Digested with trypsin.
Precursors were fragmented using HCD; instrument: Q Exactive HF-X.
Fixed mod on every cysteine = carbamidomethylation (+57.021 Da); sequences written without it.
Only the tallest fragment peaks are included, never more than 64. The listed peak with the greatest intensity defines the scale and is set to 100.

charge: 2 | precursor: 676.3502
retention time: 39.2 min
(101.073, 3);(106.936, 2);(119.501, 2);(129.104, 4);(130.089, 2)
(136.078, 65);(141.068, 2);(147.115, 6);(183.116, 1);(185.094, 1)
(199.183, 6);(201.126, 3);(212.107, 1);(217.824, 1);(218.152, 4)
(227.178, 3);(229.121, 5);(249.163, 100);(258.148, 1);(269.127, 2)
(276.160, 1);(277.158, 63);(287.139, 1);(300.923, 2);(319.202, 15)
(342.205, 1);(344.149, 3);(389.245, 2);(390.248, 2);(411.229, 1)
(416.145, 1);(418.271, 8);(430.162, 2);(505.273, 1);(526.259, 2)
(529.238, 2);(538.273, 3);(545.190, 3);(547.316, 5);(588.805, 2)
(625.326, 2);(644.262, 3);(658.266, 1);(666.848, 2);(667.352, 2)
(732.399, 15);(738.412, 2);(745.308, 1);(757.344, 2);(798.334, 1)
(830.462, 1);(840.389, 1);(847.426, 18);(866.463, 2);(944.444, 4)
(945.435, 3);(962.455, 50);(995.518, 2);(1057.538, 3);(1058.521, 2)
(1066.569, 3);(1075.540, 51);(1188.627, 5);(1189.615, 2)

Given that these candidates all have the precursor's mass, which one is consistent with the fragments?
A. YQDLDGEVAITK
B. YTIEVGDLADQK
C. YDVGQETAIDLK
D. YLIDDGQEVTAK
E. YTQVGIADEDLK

Which one? D, YLIDDGQEVTAK.

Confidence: near certain
Fragment ions:
101.073 imm(Q)
129.104 y1-H2O
130.089 y1-NH3
136.078 imm(Y)
147.115 y1
199.183 LI-CO internal
201.126 y2-NH3
218.152 y2
227.178 LI internal
229.121 ID internal
249.163 a2
277.158 b2
319.202 y3
342.205 LID internal
344.149 IDD internal
390.248 b3
416.145 DDGQ internal
418.271 y4
430.162 DGQE internal
505.273 b4
538.273 y10(2+)
547.316 y5
732.399 y7
847.426 y8
944.444 y9-H2O
945.435 y9-NH3
962.455 y9
1057.538 y10-H2O
1058.521 y10-NH3
1075.540 y10
1188.627 y11